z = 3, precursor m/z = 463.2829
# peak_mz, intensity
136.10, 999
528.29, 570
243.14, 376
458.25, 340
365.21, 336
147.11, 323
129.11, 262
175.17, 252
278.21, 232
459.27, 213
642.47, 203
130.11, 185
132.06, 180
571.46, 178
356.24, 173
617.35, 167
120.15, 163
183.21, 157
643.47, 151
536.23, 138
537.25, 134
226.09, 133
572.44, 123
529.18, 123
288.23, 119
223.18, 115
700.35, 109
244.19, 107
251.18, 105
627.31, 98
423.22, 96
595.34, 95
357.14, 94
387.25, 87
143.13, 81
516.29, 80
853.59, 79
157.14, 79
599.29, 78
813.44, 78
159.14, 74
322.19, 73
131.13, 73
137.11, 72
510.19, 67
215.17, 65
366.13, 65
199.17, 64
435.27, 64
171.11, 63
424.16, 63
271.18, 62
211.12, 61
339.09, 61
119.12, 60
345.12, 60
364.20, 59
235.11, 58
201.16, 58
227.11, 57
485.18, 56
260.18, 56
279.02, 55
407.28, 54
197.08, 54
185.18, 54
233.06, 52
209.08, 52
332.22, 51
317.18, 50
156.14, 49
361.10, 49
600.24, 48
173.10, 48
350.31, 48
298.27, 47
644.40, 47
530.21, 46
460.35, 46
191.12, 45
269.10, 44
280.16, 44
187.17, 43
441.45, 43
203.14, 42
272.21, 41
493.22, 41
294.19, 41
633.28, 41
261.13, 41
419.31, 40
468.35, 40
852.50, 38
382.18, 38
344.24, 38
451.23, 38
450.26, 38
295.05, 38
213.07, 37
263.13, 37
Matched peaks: {"y1+": 175.17, "y2+": 288.23, "y4+": 458.25, "y5+": 571.46, "y6+": 642.47, "y8+": 852.50, "y11++": 595.34, "b2+": 199.17, "b4+": 423.22, "b5+": 536.23, "b6+": 633.28, "y1-H2O+": 157.14, "a2+": 171.11}
Putative IDs:
1. TPSHIPIALGIIR, confident
Formula: C64H110N18O16
Monoisotopic mass: 1386.8347 Da
Precursor error: -5.6 ppm
Matched intensity: 16%
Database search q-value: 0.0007
From protein: Phospholipid scramblase (AB1Y20_003080, A0AB34JD23)
Location: 113-125
Protein's organism: Prymnesium parvum
Observed mass: 1386.827 Da
Order not shown by the fragments: T1-P2, S3-H4, G10-I11

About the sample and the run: The biological source of the sample is Prymnesium parvum. Recorded for this sample: strain: 12B1; material: lyophilized cell pellet; extract: tryptic peptides (urea/SDS lysate). Enzyme used for proteolysis: trypsin. The instrument was Orbitrap Fusion, and the fragmentation method was HCD. Fragment tolerance: 0.5 m/z.